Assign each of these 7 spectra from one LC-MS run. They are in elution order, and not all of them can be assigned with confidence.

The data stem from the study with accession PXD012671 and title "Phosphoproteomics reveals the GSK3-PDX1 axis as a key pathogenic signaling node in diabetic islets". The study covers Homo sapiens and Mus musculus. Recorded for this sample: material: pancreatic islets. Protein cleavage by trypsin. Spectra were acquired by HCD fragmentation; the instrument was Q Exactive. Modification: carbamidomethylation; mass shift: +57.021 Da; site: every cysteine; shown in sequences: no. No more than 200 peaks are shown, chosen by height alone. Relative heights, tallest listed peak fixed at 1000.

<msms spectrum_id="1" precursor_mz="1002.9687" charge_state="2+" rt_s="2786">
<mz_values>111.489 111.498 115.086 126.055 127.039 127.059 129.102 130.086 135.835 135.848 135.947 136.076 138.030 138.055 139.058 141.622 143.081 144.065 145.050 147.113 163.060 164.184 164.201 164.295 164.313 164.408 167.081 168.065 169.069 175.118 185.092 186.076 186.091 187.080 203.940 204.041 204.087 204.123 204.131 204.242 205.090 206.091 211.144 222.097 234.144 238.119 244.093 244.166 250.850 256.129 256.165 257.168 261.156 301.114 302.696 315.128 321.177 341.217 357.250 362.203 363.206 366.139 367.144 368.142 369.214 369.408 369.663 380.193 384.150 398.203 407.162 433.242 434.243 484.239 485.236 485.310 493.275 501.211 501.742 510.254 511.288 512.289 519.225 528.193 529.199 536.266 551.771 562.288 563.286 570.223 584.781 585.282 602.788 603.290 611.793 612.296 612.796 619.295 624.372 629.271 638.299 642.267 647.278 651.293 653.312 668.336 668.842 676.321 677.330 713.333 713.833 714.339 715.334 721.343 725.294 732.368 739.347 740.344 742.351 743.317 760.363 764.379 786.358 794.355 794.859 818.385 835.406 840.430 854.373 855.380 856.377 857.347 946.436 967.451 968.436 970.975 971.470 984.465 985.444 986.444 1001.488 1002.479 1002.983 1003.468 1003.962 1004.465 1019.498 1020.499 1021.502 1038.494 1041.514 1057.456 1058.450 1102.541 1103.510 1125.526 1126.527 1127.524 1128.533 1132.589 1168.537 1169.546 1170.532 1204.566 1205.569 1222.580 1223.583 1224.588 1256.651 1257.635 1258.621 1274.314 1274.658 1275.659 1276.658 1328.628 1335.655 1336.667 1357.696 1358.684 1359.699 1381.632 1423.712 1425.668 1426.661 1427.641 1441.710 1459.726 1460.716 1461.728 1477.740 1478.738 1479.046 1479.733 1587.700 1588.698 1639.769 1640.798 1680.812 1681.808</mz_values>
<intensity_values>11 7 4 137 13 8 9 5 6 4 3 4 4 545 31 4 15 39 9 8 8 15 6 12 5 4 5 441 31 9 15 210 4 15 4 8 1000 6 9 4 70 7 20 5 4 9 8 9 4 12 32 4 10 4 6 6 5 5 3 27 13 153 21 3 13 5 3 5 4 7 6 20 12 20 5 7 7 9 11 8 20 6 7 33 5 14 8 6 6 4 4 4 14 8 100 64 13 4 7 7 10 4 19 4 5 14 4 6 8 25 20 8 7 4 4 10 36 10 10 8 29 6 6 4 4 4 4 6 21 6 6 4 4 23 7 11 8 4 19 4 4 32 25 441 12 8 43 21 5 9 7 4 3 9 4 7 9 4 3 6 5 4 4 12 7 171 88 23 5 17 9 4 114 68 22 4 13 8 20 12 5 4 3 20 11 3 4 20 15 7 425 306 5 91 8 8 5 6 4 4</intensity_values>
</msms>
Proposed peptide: AAIPSALDTN[Glycan:HexNAc2Hex2]SSK, probable
Molecular formula: C81H137N17O41
Backbone bonds with an ion: 4 of 12
Annotated peaks: 536.266 y5, 1019.498 y10, 143.081 b2, 256.165 b3, 511.288 b6, 129.102 y1-H2O, 501.742 y10-NH3^2, 138.055 oxonium HexNAc fragment, 144.065 oxonium HexNAc fragment, 168.065 oxonium HexNAc-2H2O, 186.076 oxonium HexNAc-H2O, 204.087 oxonium HexNAc, 366.139 oxonium HexHexNAc, 528.193 oxonium Hex2HexNAc, 1274.658 Y0, 1477.740 Y1, 167.081 int. PS-H2O, 185.092 int. PS, 211.144 int. IP, 238.119 int. PSA-H2O, 256.129 int. PSA, 369.214 int. AIPS, 484.239 int. PSALD, 139.058 oxonium HexNAc fragment M+1, 169.069 oxonium HexNAc-2H2O M+1, 187.080 oxonium HexNAc-H2O M+1, 257.168 b3 M+1, 367.144 oxonium HexHexNAc M+1, 512.289 b6 M+1, 529.199 oxonium Hex2HexNAc M+1, 1020.499 y10 M+1, 1021.502 y10 M+2, 1275.659 Y0 M+1, 1276.658 Y0 M+2, 1478.738 Y1 M+1, 1479.733 Y1 M+2

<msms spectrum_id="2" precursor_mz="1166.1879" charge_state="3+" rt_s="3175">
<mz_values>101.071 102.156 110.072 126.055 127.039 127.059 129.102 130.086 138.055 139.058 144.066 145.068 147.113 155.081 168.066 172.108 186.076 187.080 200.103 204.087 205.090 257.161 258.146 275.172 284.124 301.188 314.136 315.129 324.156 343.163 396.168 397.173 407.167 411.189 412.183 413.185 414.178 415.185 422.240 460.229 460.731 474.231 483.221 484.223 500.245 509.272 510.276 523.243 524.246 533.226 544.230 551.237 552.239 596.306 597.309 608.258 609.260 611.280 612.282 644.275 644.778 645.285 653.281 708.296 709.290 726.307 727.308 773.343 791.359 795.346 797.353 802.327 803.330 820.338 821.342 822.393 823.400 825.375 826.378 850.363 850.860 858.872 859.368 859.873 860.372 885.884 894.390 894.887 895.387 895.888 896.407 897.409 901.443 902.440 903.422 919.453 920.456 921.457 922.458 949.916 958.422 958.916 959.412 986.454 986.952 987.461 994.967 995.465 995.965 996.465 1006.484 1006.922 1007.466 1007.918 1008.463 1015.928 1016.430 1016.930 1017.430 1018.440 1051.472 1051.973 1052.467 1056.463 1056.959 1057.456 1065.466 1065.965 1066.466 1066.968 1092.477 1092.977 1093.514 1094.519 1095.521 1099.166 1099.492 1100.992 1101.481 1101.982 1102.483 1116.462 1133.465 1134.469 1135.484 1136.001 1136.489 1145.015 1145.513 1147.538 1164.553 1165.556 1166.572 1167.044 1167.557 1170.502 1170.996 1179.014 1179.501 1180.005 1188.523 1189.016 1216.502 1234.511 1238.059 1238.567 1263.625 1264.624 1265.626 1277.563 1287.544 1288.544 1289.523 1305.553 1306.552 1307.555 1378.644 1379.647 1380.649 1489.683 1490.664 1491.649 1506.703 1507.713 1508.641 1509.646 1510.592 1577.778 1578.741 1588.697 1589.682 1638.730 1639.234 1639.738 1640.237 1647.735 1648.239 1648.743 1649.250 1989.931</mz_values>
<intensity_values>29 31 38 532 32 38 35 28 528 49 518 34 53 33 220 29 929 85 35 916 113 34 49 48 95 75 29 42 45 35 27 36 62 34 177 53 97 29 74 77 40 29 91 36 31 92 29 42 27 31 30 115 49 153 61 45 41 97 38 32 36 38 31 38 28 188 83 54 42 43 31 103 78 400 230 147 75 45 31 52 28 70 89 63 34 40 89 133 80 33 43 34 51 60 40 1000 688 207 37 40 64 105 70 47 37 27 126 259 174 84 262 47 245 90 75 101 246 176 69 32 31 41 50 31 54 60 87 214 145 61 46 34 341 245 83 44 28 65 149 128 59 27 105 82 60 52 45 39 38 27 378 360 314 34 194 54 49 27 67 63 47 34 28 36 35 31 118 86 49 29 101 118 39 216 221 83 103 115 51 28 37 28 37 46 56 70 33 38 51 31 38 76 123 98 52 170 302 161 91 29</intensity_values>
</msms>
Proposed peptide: unidentified

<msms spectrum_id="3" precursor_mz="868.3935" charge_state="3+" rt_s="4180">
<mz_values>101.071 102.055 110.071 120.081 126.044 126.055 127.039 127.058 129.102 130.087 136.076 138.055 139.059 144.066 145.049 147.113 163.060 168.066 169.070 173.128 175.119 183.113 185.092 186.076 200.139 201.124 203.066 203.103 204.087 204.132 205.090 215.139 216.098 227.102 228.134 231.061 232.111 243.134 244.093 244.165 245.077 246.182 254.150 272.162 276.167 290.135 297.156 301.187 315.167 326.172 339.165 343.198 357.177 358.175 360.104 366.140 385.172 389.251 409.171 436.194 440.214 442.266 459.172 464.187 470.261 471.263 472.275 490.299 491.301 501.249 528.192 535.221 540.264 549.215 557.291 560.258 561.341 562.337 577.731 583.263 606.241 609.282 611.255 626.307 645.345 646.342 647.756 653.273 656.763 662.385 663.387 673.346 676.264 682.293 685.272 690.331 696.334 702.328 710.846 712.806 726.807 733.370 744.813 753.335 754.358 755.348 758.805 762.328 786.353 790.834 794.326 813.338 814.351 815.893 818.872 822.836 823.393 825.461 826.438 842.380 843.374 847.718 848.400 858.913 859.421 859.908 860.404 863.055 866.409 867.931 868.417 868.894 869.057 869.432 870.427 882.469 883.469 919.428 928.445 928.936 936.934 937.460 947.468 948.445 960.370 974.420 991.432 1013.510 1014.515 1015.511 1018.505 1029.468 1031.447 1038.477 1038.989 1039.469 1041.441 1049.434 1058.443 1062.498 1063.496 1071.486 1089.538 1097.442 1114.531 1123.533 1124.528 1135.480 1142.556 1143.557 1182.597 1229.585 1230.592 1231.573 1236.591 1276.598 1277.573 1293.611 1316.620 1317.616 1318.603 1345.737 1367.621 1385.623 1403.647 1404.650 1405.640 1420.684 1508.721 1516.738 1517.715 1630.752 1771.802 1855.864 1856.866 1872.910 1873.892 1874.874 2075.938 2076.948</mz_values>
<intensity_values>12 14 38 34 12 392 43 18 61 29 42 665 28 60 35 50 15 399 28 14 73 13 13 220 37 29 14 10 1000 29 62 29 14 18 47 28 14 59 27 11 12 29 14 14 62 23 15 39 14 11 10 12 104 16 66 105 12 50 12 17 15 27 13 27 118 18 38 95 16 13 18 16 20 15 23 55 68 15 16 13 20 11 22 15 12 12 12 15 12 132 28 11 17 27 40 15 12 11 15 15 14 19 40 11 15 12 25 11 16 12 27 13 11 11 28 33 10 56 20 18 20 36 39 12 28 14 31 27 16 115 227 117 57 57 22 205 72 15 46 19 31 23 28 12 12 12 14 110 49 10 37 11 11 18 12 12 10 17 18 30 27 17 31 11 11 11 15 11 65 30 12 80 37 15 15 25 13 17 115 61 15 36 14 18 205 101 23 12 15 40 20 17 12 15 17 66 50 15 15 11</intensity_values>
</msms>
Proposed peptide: not identified

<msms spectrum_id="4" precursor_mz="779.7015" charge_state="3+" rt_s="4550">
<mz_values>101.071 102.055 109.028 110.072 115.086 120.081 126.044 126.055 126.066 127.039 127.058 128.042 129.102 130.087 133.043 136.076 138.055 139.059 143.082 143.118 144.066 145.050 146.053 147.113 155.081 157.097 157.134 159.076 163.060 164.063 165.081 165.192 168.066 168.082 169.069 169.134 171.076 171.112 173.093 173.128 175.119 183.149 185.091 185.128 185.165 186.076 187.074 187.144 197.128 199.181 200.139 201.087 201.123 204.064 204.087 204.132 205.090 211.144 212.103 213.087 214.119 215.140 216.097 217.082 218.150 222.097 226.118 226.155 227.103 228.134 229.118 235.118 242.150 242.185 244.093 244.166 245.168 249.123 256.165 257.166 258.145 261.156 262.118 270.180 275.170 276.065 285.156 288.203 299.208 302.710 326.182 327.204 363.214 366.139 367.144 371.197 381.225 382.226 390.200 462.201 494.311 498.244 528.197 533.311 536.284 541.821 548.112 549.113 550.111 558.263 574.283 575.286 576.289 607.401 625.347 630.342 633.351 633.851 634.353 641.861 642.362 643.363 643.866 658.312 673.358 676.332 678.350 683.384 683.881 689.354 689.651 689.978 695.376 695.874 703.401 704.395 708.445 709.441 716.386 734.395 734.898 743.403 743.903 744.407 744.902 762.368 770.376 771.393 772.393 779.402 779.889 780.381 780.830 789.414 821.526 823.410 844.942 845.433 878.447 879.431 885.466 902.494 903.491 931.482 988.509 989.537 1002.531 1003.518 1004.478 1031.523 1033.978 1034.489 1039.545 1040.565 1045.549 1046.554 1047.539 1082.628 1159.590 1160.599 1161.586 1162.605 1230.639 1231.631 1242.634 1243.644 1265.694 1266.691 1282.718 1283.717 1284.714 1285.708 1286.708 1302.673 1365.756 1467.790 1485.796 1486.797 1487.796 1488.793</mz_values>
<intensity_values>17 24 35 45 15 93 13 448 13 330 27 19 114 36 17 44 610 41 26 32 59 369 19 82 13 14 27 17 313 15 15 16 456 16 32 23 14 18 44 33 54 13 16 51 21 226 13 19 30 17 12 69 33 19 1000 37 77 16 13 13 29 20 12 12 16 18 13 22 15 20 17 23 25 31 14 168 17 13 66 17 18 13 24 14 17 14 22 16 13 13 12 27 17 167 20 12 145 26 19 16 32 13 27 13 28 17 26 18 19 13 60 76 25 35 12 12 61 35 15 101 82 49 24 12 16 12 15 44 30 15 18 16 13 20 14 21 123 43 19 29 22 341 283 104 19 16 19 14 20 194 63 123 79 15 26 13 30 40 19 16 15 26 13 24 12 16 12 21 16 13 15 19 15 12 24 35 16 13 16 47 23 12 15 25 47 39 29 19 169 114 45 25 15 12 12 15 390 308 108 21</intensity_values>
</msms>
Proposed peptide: AEFN[Glycan:HexNAc2Hex4]ITLIHPK, probable
Molecular formula: C100H161N17O46
Backbone bonds with an ion: 8 of 10
Annotated peaks: 147.113 y1, 244.166 y2, 381.225 y3, 494.311 y4, 607.401 y5, 708.445 y6, 821.526 y7, 541.821 y9^2, 201.087 b2, 462.201 b4, 575.286 b5, 902.494 b8, 129.102 y1-H2O, 130.087 y1-NH3, 226.155 y2-H2O, 363.214 y3-H2O, 772.393 b7-NH3, 173.093 a2, 138.055 oxonium HexNAc fragment, 144.066 oxonium HexNAc fragment, 168.066 oxonium HexNAc-2H2O, 186.076 oxonium HexNAc-H2O, 204.087 oxonium HexNAc, 366.139 oxonium HexHexNAc, 528.197 oxonium Hex2HexNAc, 641.861 Y0^2, 743.403 Y1^2, 844.942 Y2^2, 1282.718 Y0, 1485.796 Y1, 187.144 int. IT-CO, 197.128 int. IT-H2O, 200.139 int. NI-CO, 215.140 int. IT, 228.134 int. NI, 235.118 int. HP, 262.118 int. FN, 102.055 imm(E), 110.072 imm(H), 120.081 imm(F), 139.059 oxonium HexNAc fragment M+1, 169.069 oxonium HexNAc-2H2O M+1, 205.090 oxonium HexNAc M+1, 245.168 y2 M+1, 367.144 oxonium HexHexNAc M+1, 382.226 y3 M+1, 576.289 b5 M+1, 642.362 Y0^2 M+1, 743.903 Y1^2 M+1, 744.407 Y1^2 M+2, 903.491 b8 M+1, 1283.717 Y0 M+1, 1284.714 Y0 M+2, 1285.708 Y0 M+3, 1486.797 Y1 M+1, 1487.796 Y1 M+2, 1488.793 Y1 M+3

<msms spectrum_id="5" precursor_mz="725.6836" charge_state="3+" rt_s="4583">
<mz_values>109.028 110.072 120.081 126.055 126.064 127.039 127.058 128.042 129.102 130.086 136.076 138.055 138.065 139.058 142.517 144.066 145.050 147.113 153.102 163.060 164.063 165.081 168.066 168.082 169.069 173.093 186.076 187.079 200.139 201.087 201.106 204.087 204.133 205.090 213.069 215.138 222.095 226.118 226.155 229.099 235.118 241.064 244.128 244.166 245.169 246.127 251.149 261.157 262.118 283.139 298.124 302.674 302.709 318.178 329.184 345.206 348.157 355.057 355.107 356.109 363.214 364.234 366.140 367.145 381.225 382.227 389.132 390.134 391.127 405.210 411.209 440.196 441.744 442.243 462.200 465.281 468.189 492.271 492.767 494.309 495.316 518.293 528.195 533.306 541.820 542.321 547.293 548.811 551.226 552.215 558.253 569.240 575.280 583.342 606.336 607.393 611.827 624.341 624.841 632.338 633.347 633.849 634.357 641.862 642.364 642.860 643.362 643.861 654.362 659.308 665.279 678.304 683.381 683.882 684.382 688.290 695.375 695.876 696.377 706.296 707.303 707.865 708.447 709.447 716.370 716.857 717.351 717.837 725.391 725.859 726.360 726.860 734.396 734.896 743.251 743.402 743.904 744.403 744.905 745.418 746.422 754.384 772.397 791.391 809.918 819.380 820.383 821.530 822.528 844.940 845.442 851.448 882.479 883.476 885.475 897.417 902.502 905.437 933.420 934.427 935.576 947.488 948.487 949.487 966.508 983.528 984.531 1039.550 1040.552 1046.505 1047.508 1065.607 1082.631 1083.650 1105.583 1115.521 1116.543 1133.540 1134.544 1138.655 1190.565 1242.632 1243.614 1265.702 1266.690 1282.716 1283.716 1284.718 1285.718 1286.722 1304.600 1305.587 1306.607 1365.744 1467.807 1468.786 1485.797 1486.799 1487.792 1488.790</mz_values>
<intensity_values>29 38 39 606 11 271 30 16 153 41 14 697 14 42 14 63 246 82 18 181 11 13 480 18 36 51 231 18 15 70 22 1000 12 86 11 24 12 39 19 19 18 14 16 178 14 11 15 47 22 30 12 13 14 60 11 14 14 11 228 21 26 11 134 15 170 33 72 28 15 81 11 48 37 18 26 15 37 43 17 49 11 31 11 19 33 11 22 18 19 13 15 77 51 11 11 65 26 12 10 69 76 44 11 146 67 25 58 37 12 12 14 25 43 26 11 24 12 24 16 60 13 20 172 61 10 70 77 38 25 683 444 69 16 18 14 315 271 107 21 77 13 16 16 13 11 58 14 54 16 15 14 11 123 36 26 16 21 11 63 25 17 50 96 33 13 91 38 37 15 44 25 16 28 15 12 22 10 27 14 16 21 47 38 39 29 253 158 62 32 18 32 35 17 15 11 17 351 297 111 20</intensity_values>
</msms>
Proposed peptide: AEFN[Glycan:HexNAc2Hex3]ITLIHPK, probable
Molecular formula: C94H151N17O41
Backbone bonds with an ion: 9 of 10
Annotated peaks: 147.113 y1, 244.166 y2, 381.225 y3, 494.309 y4, 607.393 y5, 708.447 y6, 821.530 y7, 935.576 y8, 1082.631 y9, 541.820 y9^2, 201.087 b2, 462.200 b4, 575.280 b5, 902.502 b8, 1039.550 b9, 129.102 y1-H2O, 130.086 y1-NH3, 226.155 y2-H2O, 363.214 y3-H2O, 1065.607 y9-NH3, 533.306 y9-NH3^2, 772.397 b7-NH3, 885.475 b8-NH3, 173.093 a2, 138.055 oxonium HexNAc fragment, 144.066 oxonium HexNAc fragment, 168.066 oxonium HexNAc-2H2O, 186.076 oxonium HexNAc-H2O, 204.087 oxonium HexNAc, 366.140 oxonium HexHexNAc, 641.862 Y0^2, 743.402 Y1^2, 1282.716 Y0, 1485.797 Y1, 215.138 int. IT, 235.118 int. HP, 251.149 int. IH, 262.118 int. FN, 329.184 int. NIT, 364.234 int. LIH, 465.281 int. TLIH, 110.072 imm(H), 120.081 imm(F), 139.058 oxonium HexNAc fragment M+1, 169.069 oxonium HexNAc-2H2O M+1, 187.079 oxonium HexNAc-H2O M+1, 205.090 oxonium HexNAc M+1, 245.169 y2 M+1, 367.145 oxonium HexHexNAc M+1, 382.227 y3 M+1, 495.316 y4 M+1, 542.321 y9^2 M+1, 642.364 Y0^2 M+1, 642.860 Y0^2 M+2, 709.447 y6 M+1, 743.904 Y1^2 M+1, 744.403 Y1^2 M+2, 744.905 Y1^2 M+3, 822.528 y7 M+1, 1040.552 b9 M+1, 1283.716 Y0 M+1, 1284.718 Y0 M+2, 1285.718 Y0 M+3, 1486.799 Y1 M+1, 1487.792 Y1 M+2, 1488.790 Y1 M+3

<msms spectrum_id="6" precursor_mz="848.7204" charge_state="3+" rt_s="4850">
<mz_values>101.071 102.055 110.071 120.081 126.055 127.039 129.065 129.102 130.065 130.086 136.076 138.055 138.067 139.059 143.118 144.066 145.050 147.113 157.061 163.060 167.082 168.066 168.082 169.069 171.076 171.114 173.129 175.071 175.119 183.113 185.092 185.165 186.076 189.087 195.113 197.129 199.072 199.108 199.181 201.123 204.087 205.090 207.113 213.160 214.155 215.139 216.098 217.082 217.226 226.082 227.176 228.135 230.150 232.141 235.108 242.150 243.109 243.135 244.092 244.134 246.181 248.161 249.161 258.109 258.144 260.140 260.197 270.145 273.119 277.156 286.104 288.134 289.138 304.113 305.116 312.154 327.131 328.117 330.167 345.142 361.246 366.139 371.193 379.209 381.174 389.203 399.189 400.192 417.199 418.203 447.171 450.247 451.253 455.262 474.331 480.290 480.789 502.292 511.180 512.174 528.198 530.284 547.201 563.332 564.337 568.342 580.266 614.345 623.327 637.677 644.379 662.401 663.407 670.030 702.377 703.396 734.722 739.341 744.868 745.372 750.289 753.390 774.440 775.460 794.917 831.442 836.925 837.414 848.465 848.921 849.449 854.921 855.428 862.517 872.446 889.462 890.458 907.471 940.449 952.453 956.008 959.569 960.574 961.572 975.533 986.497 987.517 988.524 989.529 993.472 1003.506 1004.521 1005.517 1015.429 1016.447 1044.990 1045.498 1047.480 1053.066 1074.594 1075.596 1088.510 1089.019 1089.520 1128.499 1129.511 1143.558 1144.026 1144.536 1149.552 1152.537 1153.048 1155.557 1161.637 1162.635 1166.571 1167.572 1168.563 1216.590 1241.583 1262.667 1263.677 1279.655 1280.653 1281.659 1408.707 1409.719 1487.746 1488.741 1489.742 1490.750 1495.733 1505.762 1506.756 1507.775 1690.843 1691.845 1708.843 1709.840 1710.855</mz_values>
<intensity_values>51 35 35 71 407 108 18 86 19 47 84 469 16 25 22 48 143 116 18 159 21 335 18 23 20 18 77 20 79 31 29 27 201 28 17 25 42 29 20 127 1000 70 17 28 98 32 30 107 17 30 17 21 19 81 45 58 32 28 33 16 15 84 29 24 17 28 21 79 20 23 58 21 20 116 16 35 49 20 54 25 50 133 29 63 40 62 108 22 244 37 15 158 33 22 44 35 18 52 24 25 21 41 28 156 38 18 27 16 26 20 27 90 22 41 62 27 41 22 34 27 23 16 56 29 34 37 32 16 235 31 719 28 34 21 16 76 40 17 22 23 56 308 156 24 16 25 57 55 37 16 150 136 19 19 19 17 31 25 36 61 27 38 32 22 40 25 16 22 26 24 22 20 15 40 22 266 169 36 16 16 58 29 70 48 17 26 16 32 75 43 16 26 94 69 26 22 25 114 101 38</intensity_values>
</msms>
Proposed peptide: ENTSDPSLVIAFGR plus an N-glycan near 1038 Da; its composition is open, probable
Annotated peaks: 175.119 y1, 232.141 y2, 379.209 y3, 450.247 y4, 563.332 y5, 662.401 y6, 959.569 y9, 480.290 y9^2, 1074.594 y10, 1161.637 y11, 1262.667 y12, 244.092 b2, 547.201 b5, 623.327 y12-NH3^2, 226.082 b2-H2O, 327.131 b3-H2O, 102.055 a1, 216.098 a2, 138.055 oxonium HexNAc fragment, 144.066 oxonium HexNAc fragment, 168.066 oxonium HexNAc-2H2O, 186.076 oxonium HexNAc-H2O, 204.087 oxonium HexNAc, 366.139 oxonium HexHexNAc, 854.921 Y1^2, 1505.762 Y0, 1708.843 Y1, 167.082 int. PS-H2O, 171.076 int. TS-H2O, 173.129 int. SL-CO, 183.113 int. SL-H2O, 185.092 int. PS, 185.165 int. LV-CO, 189.087 int. TS, 201.123 int. SL, 213.160 int. LV, 286.104 int. TSD-H2O, 304.113 int. TSD, 120.081 imm(F), 139.059 oxonium HexNAc fragment M+1, 169.069 oxonium HexNAc-2H2O M+1, 205.090 oxonium HexNAc M+1, 305.116 int. TSD M+1, 451.253 y4 M+1, 480.789 y9^2 M+1, 564.337 y5 M+1, 663.407 y6 M+1, 855.428 Y1^2 M+1, 960.574 y9 M+1, 961.572 y9 M+2, 1075.596 y10 M+1, 1162.635 y11 M+1, 1263.677 y12 M+1, 1506.756 Y0 M+1, 1709.840 Y1 M+1, 1710.855 Y1 M+2

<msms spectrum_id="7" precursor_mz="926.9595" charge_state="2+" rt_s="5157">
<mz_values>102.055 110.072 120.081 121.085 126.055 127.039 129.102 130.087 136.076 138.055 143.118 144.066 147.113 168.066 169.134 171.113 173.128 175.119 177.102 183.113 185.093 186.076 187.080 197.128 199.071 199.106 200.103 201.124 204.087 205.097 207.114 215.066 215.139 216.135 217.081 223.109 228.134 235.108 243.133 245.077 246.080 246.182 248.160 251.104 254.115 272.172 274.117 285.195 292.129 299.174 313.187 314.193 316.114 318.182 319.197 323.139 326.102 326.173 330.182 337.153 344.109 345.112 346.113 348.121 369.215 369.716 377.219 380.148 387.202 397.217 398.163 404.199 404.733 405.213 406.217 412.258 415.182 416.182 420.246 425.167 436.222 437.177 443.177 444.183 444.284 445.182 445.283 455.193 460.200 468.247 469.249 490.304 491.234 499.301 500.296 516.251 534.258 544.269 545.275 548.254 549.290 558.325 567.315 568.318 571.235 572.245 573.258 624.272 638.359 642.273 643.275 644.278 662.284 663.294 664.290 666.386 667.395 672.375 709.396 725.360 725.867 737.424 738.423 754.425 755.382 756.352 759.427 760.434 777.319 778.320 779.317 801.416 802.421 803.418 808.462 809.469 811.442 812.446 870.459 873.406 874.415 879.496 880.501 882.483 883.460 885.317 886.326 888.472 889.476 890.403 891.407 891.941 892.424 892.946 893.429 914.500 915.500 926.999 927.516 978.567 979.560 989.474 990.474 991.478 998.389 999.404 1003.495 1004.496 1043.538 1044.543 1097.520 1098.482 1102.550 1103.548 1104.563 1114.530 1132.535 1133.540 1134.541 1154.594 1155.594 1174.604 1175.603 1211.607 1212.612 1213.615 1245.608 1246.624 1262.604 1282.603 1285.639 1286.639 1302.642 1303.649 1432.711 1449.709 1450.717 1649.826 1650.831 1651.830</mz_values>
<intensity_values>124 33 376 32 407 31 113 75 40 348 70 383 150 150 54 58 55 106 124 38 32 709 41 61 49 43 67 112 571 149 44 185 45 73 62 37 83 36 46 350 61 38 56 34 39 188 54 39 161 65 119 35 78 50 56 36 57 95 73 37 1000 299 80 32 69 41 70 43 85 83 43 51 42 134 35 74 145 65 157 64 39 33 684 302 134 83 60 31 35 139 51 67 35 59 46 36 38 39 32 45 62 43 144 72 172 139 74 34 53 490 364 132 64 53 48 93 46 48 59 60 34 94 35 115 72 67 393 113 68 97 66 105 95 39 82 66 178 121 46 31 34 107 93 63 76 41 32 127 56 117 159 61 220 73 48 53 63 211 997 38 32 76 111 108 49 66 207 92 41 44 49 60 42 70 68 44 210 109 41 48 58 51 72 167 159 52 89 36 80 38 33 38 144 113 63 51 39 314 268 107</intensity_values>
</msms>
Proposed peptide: LSFGLEDEPLETATK and O-linked sugar of composition HexNAc1 (+203.079 Da), position not fixed by the fragments, probable
Annotated peaks: 147.113 y1, 248.160 y2, 319.197 y3, 420.246 y4, 549.290 y5, 759.427 y7, 888.472 y8, 1003.495 y9, 1132.535 y10, 1302.642 y12, 1449.709 y13, 725.360 y13^2, 201.124 b2, 405.213 b4, 891.407 b8, 129.102 y1-H2O, 130.087 y1-NH3, 330.182 b3-H2O, 387.202 b4-H2O, 173.128 a2, 377.219 a4, 138.055 oxonium HexNAc fragment, 144.066 oxonium HexNAc fragment, 168.066 oxonium HexNAc-2H2O, 186.076 oxonium HexNAc-H2O, 204.087 oxonium HexNAc, 1649.826 Y0, 274.117 int. SFG-H2O, 292.129 int. SFG, 318.182 int. FGL, 415.182 int. GLED, 102.055 imm(E), 120.081 imm(F), 121.085 imm(F) M+1, 187.080 oxonium HexNAc-H2O M+1, 406.217 b4 M+1, 416.182 int. GLED M+1, 725.867 y13^2 M+1, 760.434 y7 M+1, 889.476 y8 M+1, 1004.496 y9 M+1, 1133.540 y10 M+1, 1134.541 y10 M+2, 1303.649 y12 M+1, 1450.717 y13 M+1, 1650.831 Y0 M+1, 1651.830 Y0 M+2